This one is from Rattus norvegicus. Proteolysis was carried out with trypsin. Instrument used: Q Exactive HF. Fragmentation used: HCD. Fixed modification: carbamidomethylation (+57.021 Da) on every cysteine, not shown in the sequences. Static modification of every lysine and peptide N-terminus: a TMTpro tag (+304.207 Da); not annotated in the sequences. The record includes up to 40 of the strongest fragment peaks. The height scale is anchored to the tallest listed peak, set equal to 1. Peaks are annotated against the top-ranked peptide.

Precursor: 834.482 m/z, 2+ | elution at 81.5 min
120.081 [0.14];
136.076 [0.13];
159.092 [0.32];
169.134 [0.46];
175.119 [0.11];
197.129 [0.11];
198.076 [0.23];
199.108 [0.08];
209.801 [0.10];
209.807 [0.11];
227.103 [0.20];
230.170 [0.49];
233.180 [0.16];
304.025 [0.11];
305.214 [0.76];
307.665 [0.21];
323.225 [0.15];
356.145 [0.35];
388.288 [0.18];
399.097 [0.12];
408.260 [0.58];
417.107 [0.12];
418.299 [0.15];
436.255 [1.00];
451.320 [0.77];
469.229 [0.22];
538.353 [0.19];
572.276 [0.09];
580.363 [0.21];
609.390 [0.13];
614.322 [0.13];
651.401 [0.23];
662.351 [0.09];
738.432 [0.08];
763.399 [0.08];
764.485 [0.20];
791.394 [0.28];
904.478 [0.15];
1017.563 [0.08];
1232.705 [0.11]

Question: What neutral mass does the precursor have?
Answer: The m/z less the proton mass (1.00728), all multiplied by 2, is 1666.949 Da.

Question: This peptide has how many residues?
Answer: Peptide length = 9 residues.

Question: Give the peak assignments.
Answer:
m/z 451.320: y1
m/z 580.363: y2
m/z 651.401: y3
m/z 764.485: y4
m/z 1232.705: y8
m/z 436.255: b1
m/z 662.351: b3
m/z 791.394: b4
m/z 904.478: b5
m/z 1017.563: b6
m/z 408.260: a1
m/z 763.399: a4
m/z 356.145: internal-PEE
m/z 469.229: internal-PEEI
m/z 305.214: intact tag

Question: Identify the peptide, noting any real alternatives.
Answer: MPEEILAEK, 99%

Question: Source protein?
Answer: Carboxylesterase 1E (Ces1e, Q63108), residues 330 to 338 (shared; other genes: 1).

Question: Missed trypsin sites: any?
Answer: Missed sites: 0.

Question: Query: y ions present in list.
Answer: y1, y2, y3, y4 and y8.